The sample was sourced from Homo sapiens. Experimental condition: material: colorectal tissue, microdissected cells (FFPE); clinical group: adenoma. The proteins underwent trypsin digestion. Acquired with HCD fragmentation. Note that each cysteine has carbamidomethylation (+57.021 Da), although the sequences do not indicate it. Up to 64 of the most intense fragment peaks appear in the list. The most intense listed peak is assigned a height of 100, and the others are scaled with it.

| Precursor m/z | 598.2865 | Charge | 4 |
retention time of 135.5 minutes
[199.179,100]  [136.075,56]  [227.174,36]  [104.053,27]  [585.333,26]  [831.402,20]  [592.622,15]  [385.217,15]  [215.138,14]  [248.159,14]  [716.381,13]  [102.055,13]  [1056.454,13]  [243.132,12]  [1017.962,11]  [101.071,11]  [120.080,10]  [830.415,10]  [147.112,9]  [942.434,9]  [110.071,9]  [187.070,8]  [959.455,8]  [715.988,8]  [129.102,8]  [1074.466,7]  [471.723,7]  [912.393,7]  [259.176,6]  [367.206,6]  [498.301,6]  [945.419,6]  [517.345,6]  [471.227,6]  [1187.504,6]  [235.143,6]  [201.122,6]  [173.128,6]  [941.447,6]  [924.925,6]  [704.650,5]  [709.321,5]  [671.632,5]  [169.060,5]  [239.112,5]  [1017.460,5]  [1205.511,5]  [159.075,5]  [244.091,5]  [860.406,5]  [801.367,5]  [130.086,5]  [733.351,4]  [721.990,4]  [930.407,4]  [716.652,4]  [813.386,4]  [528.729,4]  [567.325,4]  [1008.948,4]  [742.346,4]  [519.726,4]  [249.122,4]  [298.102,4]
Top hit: LLEGEESRLESGMQN[Deamidated]MSIHTK
Confidence: favoured
Alternatives: LLEGEESRLESGMQ[Deamidated]NMSIHTK (outside chance)
Protein's organism: Homo sapiens
Precursor neutral mass: 2389.117 Da
Fragment ions (best match): 101.071 immonium Q, 102.055 immonium E, 104.053 immonium M, 110.071 immonium H, 129.102 y1-H2O+, 130.086 y1-NH3+, 147.112 y1+, 159.075 int EG-CO, 169.060 int EG-H2O, 173.128 int SI-CO, 187.070 int EG, 199.179 a2+, 201.122 int SI, 215.138 int LE-CO, 227.174 b2+, 239.112 int HT, 243.132 int LE, 244.091 int QN[Deamidated], 248.159 y2+, 367.206 y3-H2O+, 385.217 y3+, 471.227 y8-H2O++, 471.723 y8-NH3++, 498.301 y4+, 567.325 y5-H2O+, 585.333 y5+, 721.990 y19+++, 813.386 y7-H2O+, 831.402 y7+, 860.406 y15++, 924.925 y16++, 941.447 y8-H2O+, 942.434 y8-NH3+, 959.455 y8+, 1008.948 y18-H2O++, 1017.962 y18++